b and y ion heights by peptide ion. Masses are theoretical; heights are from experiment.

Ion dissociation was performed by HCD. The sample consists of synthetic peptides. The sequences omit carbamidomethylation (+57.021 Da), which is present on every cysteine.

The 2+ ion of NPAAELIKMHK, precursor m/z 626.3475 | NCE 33
147.113 539 y1
212.103 959 b2
283.140 529 b3
284.172 340 y2
354.177 280 b4
415.212 330 y3
449.763 40 y7²⁺
483.220 230 b5
485.281 90 y8²⁺
520.800 230 y9²⁺
543.307 350 y4
553.295 110 b10²⁺
569.326 999 y10²⁺
596.304 240 b6
656.391 320 y5
709.388 80 b7
769.475 400 y6
898.518 519 y7
968.523 90 b9
969.555 949 y8
1040.592 390 y9
1105.582 80 b10

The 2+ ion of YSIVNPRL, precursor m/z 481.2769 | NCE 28
132.102 999 y1
251.103 340 b2
356.229 50 y6²⁺
364.187 60 b3
385.256 250 y3
463.255 50 b4
499.299 559 y4
598.367 989 y5
711.451 709 y6
798.483 679 y7
830.452 280 b7

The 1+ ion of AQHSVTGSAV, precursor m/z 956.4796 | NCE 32
200.103 71 b2
337.162 999 b3
424.194 846 b4
434.225 71 y5
523.262 469 b5
624.310 316 b6
681.331 326 b7
757.384 540 y8
768.363 235 b8
839.401 265 b9

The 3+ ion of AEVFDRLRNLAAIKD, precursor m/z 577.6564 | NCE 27
134.045 40 y1
201.087 30 b2
262.140 150 y2
300.155 10 b3
375.224 20 y3
494.272 10 b8²⁺
562.251 10 b5
585.359 60 y10²⁺
607.836 10 b10²⁺
643.354 40 b11²⁺
678.873 360 b12²⁺
716.407 10 y12²⁺
735.415 999 b13²⁺
744.425 20 y7
765.941 20 y13²⁺
799.462 60 b14²⁺
830.462 10 y14²⁺

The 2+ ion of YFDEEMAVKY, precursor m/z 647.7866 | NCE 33
182.081 490 y1
310.176 999 y2
311.139 220 b2
409.245 190 y3
426.166 240 b3
480.282 230 y4
611.322 160 y5
684.251 60 b5
740.365 130 y6
869.407 240 y7
984.434 999 y8
1131.503 290 y9

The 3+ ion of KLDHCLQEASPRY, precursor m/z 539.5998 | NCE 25
182.081 55 y1
218.121 28 y3²⁺
261.637 55 y4²⁺
327.655 139 b5²⁺
384.197 389 b6²⁺
425.706 222 y7²⁺
435.235 416 y3
448.226 999 b7²⁺
482.248 55 y8²⁺
494.272 139 b4
512.748 833 b8²⁺
522.267 694 y4
548.266 583 b9²⁺
562.264 139 y9²⁺
591.782 166 b10²⁺
593.304 860 y5
630.793 111 y10²⁺
654.303 139 b5
688.307 139 y11²⁺
722.347 943 y6
744.849 333 y12²⁺
767.387 250 b6
850.405 361 y7
895.445 55 b7
963.489 55 y8
1123.520 28 y9

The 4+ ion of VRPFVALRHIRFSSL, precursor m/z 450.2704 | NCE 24
132.102 180 y1
219.134 20 y2
300.187 30 b5²⁺
359.554 10 b9³⁺
400.572 30 y10³⁺
433.595 10 y11³⁺
449.282 10 b11³⁺
498.305 10 b12³⁺
500.298 240 b4
508.293 10 y8²⁺
514.968 20 y13³⁺
527.316 130 b13³⁺
538.827 20 b9²⁺
556.327 999 b14³⁺
564.835 110 y9²⁺
567.002 30 y14³⁺
599.366 40 b5
600.354 490 y10²⁺
609.336 50 y5
649.888 70 y11²⁺
670.404 20 b6
723.422 10 y12²⁺

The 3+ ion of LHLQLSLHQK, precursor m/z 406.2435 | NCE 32
147.113 70 y1
206.619 80 y3²⁺
246.650 30 b4²⁺
251.150 999 b2
263.161 20 y4²⁺
275.171 170 y2
306.677 50 y5²⁺
363.219 20 y6²⁺
364.234 310 b3
412.230 410 y3
483.790 20 y8²⁺
492.293 320 b4
525.314 160 y4
552.320 40 y9²⁺
605.377 80 b5
612.346 320 y5
692.409 50 b6
725.430 200 y6
853.489 30 y7

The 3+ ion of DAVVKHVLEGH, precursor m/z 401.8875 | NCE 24
156.077 180 y1
187.071 360 b2
213.098 170 y2
228.116 10 y4²⁺
277.650 60 y5²⁺
286.140 110 b3
325.685 40 b6²⁺
342.141 140 y3
346.180 240 y6²⁺
375.219 30 b7²⁺
385.208 30 b4
410.227 360 y7²⁺
455.225 340 y4
459.761 749 y8²⁺
509.296 999 y9²⁺
524.793 10 b10²⁺
544.814 90 y10²⁺
554.293 180 y5
650.362 60 b6
691.352 280 y6
749.430 10 b7
819.447 70 y7
862.515 30 b8

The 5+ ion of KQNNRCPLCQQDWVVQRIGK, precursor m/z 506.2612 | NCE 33
147.113 80 y1
204.134 150 y2
257.161 30 b2
267.798 20 b6³⁺
301.193 50 y5²⁺
317.218 60 y3
321.178 100 b5²⁺
350.727 280 y6²⁺
400.261 310 y7²⁺
401.193 849 b6²⁺
449.719 360 b7²⁺
473.319 130 y4
493.301 220 y8²⁺
506.261 999 b8²⁺
550.814 230 y9²⁺
586.277 310 b9²⁺
601.378 410 y5
614.844 40 y10²⁺
641.348 30 b5
650.306 160 b10²⁺
678.873 20 y11²⁺
700.446 559 y6
714.335 20 b11²⁺
771.849 40 b12²⁺
799.515 210 y7
801.378 20 b6
985.594 30 y8
1011.515 20 b8
1100.621 10 y9

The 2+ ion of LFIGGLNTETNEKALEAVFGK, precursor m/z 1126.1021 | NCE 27
147.113 62 y1
204.134 268 y2
261.160 474 b2
351.203 999 y3
374.244 72 b3
431.265 41 b4
450.271 278 y4
488.287 237 b5
521.308 391 y5
601.371 155 b6
650.351 247 y6
715.414 82 b7
744.888 21 b14²⁺
763.435 144 y7
768.899 21 y14²⁺
816.461 93 b8
825.920 134 y15²⁺
834.472 206 y8
865.952 41 b16²⁺
882.462 113 y16²⁺
901.470 134 b17²⁺
910.973 216 y17²⁺
939.484 618 y18²⁺
945.504 93 b9
951.004 62 b18²⁺
962.567 144 y9
996.026 628 y19²⁺
1024.539 31 b19²⁺
1053.049 31 b20²⁺
1069.560 124 y20²⁺
1091.609 62 y10
1160.595 31 b11
1205.652 103 y11
1289.637 93 b12
1306.700 237 y12
1417.732 51 b13
1435.743 134 y13
1488.769 51 b14
1536.790 155 y14
1601.853 72 b15
1650.833 216 y15
1730.896 82 b16
1763.917 21 y16
1801.933 62 b17
1820.939 41 y17
1877.960 93 y18
1901.001 113 b18
1991.044 10 y19